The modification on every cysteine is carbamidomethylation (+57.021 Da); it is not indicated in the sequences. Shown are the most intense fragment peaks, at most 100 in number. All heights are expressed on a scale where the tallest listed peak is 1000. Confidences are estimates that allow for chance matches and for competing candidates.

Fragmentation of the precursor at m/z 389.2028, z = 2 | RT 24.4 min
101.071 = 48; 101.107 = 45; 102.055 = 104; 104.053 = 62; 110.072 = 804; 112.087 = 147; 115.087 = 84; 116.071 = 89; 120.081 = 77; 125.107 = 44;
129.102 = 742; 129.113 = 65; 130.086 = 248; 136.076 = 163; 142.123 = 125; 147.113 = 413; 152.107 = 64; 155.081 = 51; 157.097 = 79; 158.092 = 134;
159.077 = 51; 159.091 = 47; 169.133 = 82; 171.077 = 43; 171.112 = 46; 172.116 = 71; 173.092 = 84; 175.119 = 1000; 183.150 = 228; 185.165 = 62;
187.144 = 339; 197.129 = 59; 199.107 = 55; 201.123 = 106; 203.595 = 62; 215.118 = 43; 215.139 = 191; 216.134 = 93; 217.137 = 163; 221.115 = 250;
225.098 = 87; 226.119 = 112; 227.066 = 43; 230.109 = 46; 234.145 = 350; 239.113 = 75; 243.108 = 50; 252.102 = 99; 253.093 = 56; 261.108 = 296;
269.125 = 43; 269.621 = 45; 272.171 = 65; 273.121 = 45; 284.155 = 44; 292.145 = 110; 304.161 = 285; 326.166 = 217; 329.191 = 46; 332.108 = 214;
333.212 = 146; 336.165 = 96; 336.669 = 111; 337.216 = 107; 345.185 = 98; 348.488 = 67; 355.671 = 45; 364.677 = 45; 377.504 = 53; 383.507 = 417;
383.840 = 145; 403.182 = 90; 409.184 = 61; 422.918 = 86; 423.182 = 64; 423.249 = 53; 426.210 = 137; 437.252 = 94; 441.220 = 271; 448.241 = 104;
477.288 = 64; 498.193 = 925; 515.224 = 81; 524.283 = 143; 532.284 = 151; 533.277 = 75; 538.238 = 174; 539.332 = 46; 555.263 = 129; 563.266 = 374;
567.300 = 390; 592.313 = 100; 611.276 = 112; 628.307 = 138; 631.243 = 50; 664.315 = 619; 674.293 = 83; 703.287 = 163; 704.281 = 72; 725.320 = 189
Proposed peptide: LTDDVSK
Confidence: secure, 99%
Other possibilities: none close
PTMs: none; Chemical formula: C32H56N8O14; Share of listed intensity explained: 24%; Cleavages seen: 6 of 6; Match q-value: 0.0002; Neutral mass: 776.391 Da; Order not fixed by the main ion series: none
Peak annotations:
m/z 129.10: y1-H2O
m/z 664.32: y6
m/z 147.11: y1
m/z 563.27: y5
m/z 234.15: y2
m/z 187.14: a2
m/z 130.09: y1-NH3
m/z 215.14: b2
m/z 333.21: y3
m/z 448.24: y4
m/z 216.13: y2-H2O
m/z 197.13: b2-H2O
m/z 101.11: immonium K

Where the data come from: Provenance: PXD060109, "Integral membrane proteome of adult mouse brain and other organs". The analysed material came from Mus musculus. Sample details: genotype: wild type; material: forebrain; extract: integral membrane fraction (carbonate-extracted); time: adult. Digested with trypsin.